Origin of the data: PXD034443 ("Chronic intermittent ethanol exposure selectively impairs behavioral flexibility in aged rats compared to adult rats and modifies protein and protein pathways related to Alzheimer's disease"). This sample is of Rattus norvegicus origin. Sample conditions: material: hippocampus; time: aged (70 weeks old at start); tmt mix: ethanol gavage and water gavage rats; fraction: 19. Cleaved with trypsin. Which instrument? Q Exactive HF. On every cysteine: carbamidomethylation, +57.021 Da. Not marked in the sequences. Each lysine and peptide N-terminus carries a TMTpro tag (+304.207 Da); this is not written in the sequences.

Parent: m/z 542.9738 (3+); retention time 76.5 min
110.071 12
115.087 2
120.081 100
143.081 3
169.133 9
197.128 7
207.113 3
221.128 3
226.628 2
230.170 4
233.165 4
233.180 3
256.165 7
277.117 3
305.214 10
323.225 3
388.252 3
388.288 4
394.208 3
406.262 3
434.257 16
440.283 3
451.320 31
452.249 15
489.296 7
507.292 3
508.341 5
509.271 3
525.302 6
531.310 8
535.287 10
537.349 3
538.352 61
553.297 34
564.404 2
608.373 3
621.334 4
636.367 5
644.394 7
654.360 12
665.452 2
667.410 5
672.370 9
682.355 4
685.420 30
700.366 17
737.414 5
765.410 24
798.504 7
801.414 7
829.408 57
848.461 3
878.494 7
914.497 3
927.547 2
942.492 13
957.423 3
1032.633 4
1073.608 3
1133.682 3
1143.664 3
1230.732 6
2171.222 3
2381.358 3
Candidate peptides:
1. M(ox)TFELFSK, firm, 99%
Precursor error: +0.7 ppm
Explained intensity: 71%
From protein: Glutathione S-transferase omega-1 (Gsto1, Q9Z339)
Species: Rattus norvegicus
Interpreted peaks: Imm-F at 120.08, y2 at 538.35, b4 at 829.41, b2 at 553.30, y1 at 451.32, y3 at 685.42, b4-CH4SO at 765.41, b3 at 700.37, b1 at 452.25, b5 at 942.49, cleaved tag at 305.21, b2-H2O at 535.29, a3 at 672.37, a4 at 801.41, b2-CH4SO at 489.30, y4 at 798.50, b5-CH4SO at 878.49, a2 at 525.30, b3-CH4SO at 636.37, y3-H2O at 667.41, b3-H2O at 682.36, FE internal at 277.12, a5 at 914.50, y5 at 927.55